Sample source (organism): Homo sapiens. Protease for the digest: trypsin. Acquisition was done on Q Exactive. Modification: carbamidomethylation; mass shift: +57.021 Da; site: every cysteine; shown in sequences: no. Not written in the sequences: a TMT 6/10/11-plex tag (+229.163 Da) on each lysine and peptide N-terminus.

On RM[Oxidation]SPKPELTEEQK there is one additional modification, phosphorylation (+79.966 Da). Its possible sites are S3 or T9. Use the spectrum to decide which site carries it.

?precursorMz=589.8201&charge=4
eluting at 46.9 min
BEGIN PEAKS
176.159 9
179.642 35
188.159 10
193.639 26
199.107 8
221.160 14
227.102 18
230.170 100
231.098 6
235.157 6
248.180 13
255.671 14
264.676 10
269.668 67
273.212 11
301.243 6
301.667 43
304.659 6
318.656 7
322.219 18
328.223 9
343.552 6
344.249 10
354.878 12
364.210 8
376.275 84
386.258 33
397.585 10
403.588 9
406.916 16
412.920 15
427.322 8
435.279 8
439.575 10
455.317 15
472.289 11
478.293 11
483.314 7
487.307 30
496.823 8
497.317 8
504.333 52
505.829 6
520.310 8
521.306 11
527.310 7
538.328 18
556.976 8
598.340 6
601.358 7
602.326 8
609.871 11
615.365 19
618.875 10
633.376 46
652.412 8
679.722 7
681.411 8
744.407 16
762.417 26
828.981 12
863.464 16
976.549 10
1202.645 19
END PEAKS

Evidence: y10(2+) at 828.981, y5 at 863.464 and y8 at 1202.645. Fits S3. Does not fit T9. Site = S3; peptide = RM[Oxidation]S[Phospho]PKPELTEEQK.

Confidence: confident, 99%
Peaks accounted for:
mz,ion
376.275,y1
504.333,y2
633.376,y3
762.417,y4
863.464,y5
976.549,y6
1202.645,y8
828.981,y10(2+)
193.639,b1(2+)
487.307,y2-NH3
615.365,y3-H2O
744.407,y4-H2O
602.326,b3-H3PO4
301.667,b3-H3PO4(2+)
681.411,internal PKPE
230.170,intact tag